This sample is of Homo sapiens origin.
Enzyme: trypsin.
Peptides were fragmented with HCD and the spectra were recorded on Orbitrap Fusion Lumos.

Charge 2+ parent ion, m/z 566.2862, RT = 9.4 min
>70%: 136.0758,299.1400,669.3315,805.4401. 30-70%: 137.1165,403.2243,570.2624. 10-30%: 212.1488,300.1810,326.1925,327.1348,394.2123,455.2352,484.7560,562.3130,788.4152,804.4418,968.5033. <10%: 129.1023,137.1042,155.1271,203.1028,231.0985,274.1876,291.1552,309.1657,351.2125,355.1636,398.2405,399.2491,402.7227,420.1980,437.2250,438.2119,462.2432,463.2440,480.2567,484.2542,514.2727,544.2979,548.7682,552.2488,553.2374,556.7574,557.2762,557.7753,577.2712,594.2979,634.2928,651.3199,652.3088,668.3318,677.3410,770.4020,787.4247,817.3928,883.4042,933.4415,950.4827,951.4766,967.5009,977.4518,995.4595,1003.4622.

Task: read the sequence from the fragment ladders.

For precursor m/z 566.2862 and charge 2+: neutral mass 1130.558 Da.

y ions: C-terminus first, starting mass water plus a proton (19.018):
y1 155.1271: +136.1093 = K(+8.01)
y2 212.1488: +57.0217 = G
y3 326.1925: +114.0437 = N
y4 455.2352: +129.0427 = E
y5 570.2624: +115.0272 = D
y6 669.3315: +99.0691 = V
y7 805.4401: +136.1086 = K(+8.01)
y8 968.5033: +163.0632 = Y
MH+ - last y ion: 163.06 = Y

With a proton (1.007) as the starting point, the b ladder from the N-terminus reads:
b2 327.1348: +326.1275 = a gap consistent with Y + Y
b3 463.2440: +136.1092 = K(+8.01)
b4 562.3130: +99.0690 = V
b5 677.3410: +115.0280 = D
b? 977.4518: +300.1108 = a mass that would fit H + Y, or N + W
Subtract the last b ion from the whole peptide (MH+, less water): 136.10 = K(+8.01)

The peptide that matches is YYK(+8)VDENGK(+8), with a calculated mass of 1130.558 Da.

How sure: high, 99%
Explained peaks: 136.0758 (Imm-Y); 137.1165 (y1-H2O); 155.1271 (y1); 212.1488 (y2); 299.1400 (a2); 300.1810 (internal YK(+8)); 309.1657 (y3-NH3); 326.1925 (y3); 327.1348 (b2); 351.2125 (internal K(+8)VD); 399.2491 (internal YK(+8)V); 403.2243 (y7++); 437.2250 (y4-H2O); 438.2119 (y4-NH3); 455.2352 (y4); 463.2440 (b3); 480.2567 (internal K(+8)VDE); 484.7560 (y8++); 514.2727 (internal YK(+8)VD); 544.2979 (b4-H2O); 552.2488 (y5-H2O); 553.2374 (y5-NH3); 557.7753 (precursor-NH3++); 562.3130 (b4); 570.2624 (y5); 651.3199 (y6-H2O); 652.3088 (y6-NH3); 669.3315 (y6); 677.3410 (b5); 787.4247 (y7-H2O); 788.4152 (y7-NH3); 805.4401 (y7); 951.4766 (y8-NH3); 968.5033 (y8); 977.4518 (b8)